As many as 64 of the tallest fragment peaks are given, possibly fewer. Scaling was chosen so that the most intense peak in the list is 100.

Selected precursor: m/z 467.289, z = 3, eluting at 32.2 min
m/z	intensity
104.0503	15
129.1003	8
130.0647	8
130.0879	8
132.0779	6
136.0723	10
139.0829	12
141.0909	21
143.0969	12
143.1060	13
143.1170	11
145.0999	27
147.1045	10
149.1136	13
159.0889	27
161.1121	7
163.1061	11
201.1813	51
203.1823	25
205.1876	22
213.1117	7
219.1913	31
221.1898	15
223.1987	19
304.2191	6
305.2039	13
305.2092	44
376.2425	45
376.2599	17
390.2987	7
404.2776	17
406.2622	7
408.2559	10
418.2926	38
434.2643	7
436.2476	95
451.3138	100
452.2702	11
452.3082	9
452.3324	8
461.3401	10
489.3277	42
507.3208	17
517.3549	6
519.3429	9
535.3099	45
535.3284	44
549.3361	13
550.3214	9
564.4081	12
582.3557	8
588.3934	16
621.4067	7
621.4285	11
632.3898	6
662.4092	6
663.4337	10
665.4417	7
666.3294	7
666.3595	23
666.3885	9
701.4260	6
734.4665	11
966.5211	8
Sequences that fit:
* (itraq8)-MVMLGLK(itraq8): very strong
Chemical formula: C49[13C]14H114N14[15N]2O14S2
Explained intensity: 28%
Cleavages seen: 6 of 6
Precursor neutral mass: 1398.845 Da
Peak assignments:
104.0503	15	imm. M
129.1003	8	?
130.0647	8	?
130.0879	8	?
132.0779	6	?
136.0723	10	?
139.0829	12	?
141.0909	21	?
143.0969	12	?
143.1060	13	?
143.1170	11	?
145.0999	27	?
147.1045	10	?
149.1136	13	?
159.0889	27	?
161.1121	7	?
163.1061	11	?
201.1813	51	?
203.1823	25	?
205.1876	22	?
213.1117	7	?
219.1913	31	?
221.1898	15	?
223.1987	19	?
304.2191	6	?
305.2039	13	?
305.2092	44	?
376.2425	45	?
376.2599	17	?
390.2987	7	?
404.2776	17	?
406.2622	7	?
408.2559	10	a1
418.2926	38	?
434.2643	7	?
436.2476	95	b1
451.3138	100	y1
452.2702	11	?
452.3082	9	?
452.3324	8	?
461.3401	10	?
489.3277	42	?
507.3208	17	a2
517.3549	6	?
519.3429	9	?
535.3099	45	?
535.3284	44	b2
549.3361	13	?
550.3214	9	?
564.4081	12	y2
582.3557	8	?
588.3934	16	?
621.4067	7	?
621.4285	11	y3
632.3898	6	?
662.4092	6	?
663.4337	10	?
665.4417	7	?
666.3294	7	?
666.3595	23	b3
666.3885	9	?
701.4260	6	?
734.4665	11	?
966.5211	8	?

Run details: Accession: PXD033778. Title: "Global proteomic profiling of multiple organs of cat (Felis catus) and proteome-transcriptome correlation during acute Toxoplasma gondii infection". The sample material stems from Felis catus. Sample details: time: 7 days post-infection. The digest was prepared with trypsin. Spectra from TripleTOF 5600.